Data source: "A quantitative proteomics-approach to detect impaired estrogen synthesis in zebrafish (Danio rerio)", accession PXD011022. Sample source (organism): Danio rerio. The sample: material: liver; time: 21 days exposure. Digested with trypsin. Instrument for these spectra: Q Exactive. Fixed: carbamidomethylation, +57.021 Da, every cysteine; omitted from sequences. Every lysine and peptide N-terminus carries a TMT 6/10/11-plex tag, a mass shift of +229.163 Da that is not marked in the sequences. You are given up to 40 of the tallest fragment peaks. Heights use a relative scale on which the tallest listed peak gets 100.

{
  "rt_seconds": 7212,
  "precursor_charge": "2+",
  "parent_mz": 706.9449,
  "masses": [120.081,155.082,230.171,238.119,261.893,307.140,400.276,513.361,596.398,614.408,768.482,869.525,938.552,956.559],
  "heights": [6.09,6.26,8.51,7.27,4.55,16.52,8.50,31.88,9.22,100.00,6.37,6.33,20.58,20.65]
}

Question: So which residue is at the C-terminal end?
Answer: Leucine or isoleucine, written L/I.

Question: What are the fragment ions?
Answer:
* 400.28 = b2
* 513.36 = b3
* 614.41 = b4
* 768.48 = b6
* 869.53 = b7
* 956.56 = b8
* 596.40 = b4-18
* 938.55 = b8-18
* 155.08 = internal-PG
* 230.17 = intact tag

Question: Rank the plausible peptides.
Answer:
1) GLLTPGTSLVLL, 99%

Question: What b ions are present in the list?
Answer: b2, b3, b4, b6, b7 and b8.